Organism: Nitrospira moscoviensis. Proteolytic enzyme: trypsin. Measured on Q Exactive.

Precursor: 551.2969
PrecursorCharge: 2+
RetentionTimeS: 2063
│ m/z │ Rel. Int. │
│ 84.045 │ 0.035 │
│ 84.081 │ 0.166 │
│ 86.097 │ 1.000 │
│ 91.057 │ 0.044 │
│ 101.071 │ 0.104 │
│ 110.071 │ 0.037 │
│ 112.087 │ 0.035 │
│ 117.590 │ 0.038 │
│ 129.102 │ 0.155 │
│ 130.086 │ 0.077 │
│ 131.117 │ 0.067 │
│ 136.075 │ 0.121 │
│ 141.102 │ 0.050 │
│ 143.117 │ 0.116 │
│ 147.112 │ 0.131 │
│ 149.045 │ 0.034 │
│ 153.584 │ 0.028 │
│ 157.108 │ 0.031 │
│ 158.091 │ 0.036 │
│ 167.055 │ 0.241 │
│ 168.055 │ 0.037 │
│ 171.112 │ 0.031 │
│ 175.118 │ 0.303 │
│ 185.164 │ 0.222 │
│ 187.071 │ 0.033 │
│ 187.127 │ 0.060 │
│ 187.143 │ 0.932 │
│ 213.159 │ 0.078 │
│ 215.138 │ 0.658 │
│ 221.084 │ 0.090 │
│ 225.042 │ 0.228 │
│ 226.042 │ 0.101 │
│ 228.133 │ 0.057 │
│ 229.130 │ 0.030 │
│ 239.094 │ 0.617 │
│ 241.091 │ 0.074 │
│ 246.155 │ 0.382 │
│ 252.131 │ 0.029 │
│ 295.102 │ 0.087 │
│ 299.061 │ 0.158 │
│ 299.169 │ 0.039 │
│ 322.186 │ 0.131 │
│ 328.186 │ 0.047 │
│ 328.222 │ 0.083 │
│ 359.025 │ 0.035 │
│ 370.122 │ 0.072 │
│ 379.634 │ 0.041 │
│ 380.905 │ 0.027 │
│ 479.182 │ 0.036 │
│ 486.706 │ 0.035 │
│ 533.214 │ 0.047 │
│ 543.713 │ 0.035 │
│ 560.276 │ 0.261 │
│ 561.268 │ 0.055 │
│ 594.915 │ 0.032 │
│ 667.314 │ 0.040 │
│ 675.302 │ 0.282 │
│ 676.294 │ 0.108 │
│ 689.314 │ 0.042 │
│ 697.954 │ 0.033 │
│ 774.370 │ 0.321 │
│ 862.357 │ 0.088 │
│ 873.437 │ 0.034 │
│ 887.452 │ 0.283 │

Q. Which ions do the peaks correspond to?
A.
175.118 y1 +R
246.155 y2 +A
560.276 y5 +AQD
675.302 y6 +D
774.370 y7 +V
887.452 y8 +I
215.138 b2 +TL
328.222 b3 +I
157.108 y1-18
158.091 y1-17
229.130 y2-17
187.143 a2
185.164 int. IV-28
187.071 int. DA
213.159 int. IV
328.186 int. IVD
84.045 immonium Q-17
86.097 immonium L/I
101.071 immonium Q
112.087 immonium R-17

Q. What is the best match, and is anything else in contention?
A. TLIVDAQDAR
Confidence: 0.99

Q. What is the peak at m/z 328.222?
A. m/z 328.222 is due to b3, that is, the first 3 residues (TLI), charge 1+.

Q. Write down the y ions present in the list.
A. y1, y2, y5, y6, y7 and y8.

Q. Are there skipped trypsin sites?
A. No, none.

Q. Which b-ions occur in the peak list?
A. b2 and b3.